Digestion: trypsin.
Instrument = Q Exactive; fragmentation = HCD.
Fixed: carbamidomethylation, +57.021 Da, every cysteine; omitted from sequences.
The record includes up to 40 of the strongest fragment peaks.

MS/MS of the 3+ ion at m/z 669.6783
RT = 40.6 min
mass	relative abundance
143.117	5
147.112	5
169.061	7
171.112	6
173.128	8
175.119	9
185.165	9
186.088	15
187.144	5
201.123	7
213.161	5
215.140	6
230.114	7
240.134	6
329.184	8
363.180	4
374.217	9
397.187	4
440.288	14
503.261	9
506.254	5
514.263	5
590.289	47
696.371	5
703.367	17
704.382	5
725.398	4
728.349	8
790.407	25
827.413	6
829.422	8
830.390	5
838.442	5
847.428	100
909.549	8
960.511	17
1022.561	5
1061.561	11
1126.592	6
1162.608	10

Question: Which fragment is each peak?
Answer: y1 +R = 175.119, y3 +AQ = 374.217, y4 +E = 503.261, y5 +S = 590.289, y6 +L = 703.367, y7 +S = 790.407, y8 +G = 847.428, y9 +L = 960.511, y10 +T = 1061.561, y11 +T = 1162.608, b2 +GQ = 186.088, b5 +TQV = 514.263, y8-H2O = 829.422, b2-NH3 = 169.061, b4-H2O = 397.187, b7-H2O = 728.349, b8-H2O = 827.413, int LG-CO = 143.117, int LG = 171.112, int TV-CO = 173.128, int TL-CO = 187.144, int TV = 201.123, int TL = 215.140, int QT = 230.114, int TQV = 329.184

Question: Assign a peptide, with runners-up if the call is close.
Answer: GQTQVMTVTTLGSLSEAQR
Match probability: 0.99

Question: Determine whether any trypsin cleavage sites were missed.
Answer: It has none.

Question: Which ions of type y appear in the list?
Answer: y1, y3, y4, y5, y6, y7, y8, y9, y10 and y11.